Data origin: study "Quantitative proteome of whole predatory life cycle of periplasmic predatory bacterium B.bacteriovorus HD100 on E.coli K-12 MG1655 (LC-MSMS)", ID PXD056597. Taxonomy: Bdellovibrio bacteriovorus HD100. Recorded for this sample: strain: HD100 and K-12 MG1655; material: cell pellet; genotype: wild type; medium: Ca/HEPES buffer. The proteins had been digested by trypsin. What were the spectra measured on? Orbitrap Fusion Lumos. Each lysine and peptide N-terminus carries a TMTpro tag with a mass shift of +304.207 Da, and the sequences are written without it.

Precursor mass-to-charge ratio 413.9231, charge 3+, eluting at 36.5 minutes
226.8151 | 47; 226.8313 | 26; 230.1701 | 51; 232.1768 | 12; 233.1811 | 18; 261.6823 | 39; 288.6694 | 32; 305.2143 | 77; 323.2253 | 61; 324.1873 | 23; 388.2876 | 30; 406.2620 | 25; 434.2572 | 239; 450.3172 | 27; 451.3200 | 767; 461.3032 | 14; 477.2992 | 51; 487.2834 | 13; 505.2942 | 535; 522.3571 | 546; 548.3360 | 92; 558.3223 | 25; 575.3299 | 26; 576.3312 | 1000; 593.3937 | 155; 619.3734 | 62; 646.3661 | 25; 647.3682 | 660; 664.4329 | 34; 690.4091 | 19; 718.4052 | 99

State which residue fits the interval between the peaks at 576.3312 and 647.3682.
Difference 71.0370, in line with alanine (A) (residue mass 71.0371).

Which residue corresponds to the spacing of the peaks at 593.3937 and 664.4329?
The spacing comes out at 71.0392. That corresponds to alanine (A), residue mass 71.0371.

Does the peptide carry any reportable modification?
No, there is none to report.

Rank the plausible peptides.
EAAAAAK - secure, 99%

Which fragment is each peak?
261.68  y2^2+
305.21  whole tag
406.26  a1
434.26  b1
451.32  y1
477.30  a2
487.28  b2-H2O
505.29  b2
522.36  y2
548.34  a3
558.32  b3-H2O
576.33  b3
593.39  y3
619.37  a4
647.37  b4
664.43  y4
690.41  a5
718.41  b5

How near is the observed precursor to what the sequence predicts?
-0.4 ppm, based on a calculated m/z of 413.9233.

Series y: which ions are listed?
y1, y2, y3 and y4.